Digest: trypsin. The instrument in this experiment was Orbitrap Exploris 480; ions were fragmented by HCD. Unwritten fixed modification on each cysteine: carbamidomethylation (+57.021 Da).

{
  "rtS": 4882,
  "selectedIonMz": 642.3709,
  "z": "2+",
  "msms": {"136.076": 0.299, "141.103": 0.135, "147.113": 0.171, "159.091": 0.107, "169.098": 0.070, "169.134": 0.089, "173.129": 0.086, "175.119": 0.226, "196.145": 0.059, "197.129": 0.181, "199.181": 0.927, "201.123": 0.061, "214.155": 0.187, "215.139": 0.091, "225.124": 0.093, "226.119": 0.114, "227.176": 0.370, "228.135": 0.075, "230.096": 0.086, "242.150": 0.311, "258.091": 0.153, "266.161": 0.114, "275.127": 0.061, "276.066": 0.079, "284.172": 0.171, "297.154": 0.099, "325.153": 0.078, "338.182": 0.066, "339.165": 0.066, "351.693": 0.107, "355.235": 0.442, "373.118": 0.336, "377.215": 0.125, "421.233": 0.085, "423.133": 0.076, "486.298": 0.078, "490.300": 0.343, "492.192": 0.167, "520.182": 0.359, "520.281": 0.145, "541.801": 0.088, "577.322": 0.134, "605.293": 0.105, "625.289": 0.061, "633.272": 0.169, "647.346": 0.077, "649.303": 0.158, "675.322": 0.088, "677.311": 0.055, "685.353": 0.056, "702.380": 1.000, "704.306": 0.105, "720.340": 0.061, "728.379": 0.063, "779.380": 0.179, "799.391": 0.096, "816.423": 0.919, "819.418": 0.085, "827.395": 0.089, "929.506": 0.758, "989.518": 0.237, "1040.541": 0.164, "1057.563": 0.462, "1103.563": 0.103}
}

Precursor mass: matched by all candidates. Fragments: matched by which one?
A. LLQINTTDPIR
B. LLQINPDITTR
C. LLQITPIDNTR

B, sequence LLQINPDITTR. The matched b and y ions number 8 for A, 10 for B and 6 for C.

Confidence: very strong, 99%
What each peak is: 175.119 [y1], 377.215 [y3], 490.300 [y4], 702.380 [y6], 351.693 [y6²⁺], 816.423 [y7], 929.506 [y8], 1057.563 [y9], 227.176 [b2], 355.235 [b3], 685.353 [y6-NH3], 799.391 [y7-NH3], 1040.541 [y9-NH3], 520.281 [y9-H2O²⁺], 199.181 [a2], 197.129 [internal IT-H2O], 214.155 [internal LQ-CO], 215.139 [internal IT], 228.135 [internal IN], 242.150 [internal LQ]